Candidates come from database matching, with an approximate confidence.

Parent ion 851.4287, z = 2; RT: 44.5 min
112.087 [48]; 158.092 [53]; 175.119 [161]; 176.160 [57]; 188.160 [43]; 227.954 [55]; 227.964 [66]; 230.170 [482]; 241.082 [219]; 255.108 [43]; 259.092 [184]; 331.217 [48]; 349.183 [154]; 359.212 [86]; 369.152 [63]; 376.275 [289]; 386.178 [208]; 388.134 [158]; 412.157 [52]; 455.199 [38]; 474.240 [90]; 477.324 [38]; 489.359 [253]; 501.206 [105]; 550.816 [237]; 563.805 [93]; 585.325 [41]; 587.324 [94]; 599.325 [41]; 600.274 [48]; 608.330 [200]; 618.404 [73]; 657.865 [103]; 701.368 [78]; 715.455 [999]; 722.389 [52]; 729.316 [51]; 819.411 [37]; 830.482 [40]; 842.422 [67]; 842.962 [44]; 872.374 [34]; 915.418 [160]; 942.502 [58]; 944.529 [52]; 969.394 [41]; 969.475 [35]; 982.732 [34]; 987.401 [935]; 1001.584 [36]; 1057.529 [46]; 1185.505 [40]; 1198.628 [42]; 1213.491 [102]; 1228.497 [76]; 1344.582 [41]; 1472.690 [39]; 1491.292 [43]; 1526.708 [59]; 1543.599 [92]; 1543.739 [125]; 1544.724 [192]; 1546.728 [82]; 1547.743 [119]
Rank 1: (ac)-SEEVDRNDPELK(tmt) - 0.99
Monoisotopic mass: 1700.8420 Da; Mass error: +0.5 ppm; Explained intensity: 64%; Order not fixed by the main ion series: S1-E2
Explained peaks: immonium R-17 112.087; intact tag 230.170; b2-18 241.082; b2 259.092; y1 376.275; int DRN 386.178; b3 388.134; y2 489.359; int DRND 501.206; y7(2+) 550.816; y8-18(2+) 599.325; y8(2+) 608.330; y3 618.404; y9(2+) 657.865; y4 715.455; y10(2+) 722.389; y5 830.482; parent-18(2+) 842.422; b7 872.374; y6 944.529; b8-18 969.394; b8 987.401; a10 1185.505; y8-17 1198.628; b10 1213.491

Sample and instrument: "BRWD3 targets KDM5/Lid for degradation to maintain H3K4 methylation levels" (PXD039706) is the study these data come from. The sample under study is from Drosophila melanogaster. Sample conditions: material: embryos; time: 18-24 h after egg laying; extract: anti-HA immunoprecipitation; mixed conditions: BRWD3-HA IP and Oregon-R control IP, 3 replicates each. Protease for the digest: trypsin. For these measurements the instrument was Orbitrap Fusion and fragmentation was done by HCD.